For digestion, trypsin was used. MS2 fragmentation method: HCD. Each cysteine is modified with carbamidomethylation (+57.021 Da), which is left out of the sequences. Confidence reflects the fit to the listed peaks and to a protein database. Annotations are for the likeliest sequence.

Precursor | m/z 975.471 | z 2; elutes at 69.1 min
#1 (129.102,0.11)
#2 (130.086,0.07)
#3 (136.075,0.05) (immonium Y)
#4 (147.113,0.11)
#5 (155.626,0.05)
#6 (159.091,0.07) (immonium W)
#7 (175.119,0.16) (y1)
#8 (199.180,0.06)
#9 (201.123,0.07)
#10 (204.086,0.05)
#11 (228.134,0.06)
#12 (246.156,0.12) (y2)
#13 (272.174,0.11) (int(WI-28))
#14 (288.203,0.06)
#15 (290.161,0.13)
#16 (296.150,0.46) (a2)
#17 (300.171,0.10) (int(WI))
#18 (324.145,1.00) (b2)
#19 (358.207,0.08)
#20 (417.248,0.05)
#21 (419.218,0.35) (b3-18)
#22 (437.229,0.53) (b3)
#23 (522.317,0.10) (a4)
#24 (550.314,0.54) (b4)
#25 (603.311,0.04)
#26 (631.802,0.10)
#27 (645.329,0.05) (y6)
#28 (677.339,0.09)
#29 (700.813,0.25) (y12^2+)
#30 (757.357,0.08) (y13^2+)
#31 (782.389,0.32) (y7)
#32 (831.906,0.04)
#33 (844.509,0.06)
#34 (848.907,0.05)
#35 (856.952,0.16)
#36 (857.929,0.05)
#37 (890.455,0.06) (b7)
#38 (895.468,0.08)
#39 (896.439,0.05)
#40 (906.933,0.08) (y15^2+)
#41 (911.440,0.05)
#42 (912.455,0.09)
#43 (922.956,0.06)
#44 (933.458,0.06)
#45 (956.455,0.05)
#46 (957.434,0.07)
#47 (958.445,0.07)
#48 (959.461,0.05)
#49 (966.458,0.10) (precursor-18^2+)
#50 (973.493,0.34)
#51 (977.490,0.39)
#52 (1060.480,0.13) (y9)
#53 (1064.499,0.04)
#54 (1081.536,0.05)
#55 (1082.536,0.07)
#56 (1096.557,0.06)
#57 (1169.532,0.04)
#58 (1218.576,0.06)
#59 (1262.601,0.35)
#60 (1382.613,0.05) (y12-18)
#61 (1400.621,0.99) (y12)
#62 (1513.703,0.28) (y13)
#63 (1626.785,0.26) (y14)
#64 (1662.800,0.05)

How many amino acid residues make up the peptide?
The peptide has 16 residues.

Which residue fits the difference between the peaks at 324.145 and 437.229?
The interval measures 113.084 and matches leucine or isoleucine (L/I), residue mass 113.084.

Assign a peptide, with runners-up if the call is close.
HWILPQDYDHAQAEAR
ID confidence: firm, 99%
Other candidates: none found

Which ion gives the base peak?
mz=324.145; ion=b2; description=the first 2 residues (HW), charge 1+

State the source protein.
Reticulocalbin-1 (RCN1, Q15293), residues 271 to 286.